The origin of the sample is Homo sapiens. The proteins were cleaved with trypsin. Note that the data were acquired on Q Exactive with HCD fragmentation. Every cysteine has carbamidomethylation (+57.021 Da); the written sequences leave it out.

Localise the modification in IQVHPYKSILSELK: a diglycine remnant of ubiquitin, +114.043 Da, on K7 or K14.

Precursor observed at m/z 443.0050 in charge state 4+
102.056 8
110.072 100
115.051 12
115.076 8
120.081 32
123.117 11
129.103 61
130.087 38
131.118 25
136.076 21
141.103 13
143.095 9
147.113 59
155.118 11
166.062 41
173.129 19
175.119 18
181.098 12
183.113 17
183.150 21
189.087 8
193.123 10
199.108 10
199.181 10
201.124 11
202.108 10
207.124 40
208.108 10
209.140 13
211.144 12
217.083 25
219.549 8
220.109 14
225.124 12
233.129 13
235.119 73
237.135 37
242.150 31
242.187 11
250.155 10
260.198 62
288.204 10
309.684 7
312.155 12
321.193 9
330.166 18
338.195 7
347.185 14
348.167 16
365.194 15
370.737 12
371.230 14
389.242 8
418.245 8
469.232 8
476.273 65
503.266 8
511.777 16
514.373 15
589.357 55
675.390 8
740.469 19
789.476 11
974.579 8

Localized to K7: IQVHPYK(gg)SILSELK. y1 at 147.113, y2 at 260.198 and y4 at 476.273 will fit K7 but will not fit K14.

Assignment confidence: confident
Fragment matches:
147.113 y1
260.198 y2
389.242 y3
476.273 y4
589.357 y5
789.476 y7
242.150 b2
129.103 y1-18
130.087 y1-17
242.187 y2-18
371.230 y3-18
225.124 b2-17
312.155 int LSE-18
330.166 int LSE
365.194 int QVH
503.266 int PYK(gg)
102.056 immonium E
110.072 immonium H
136.076 immonium Y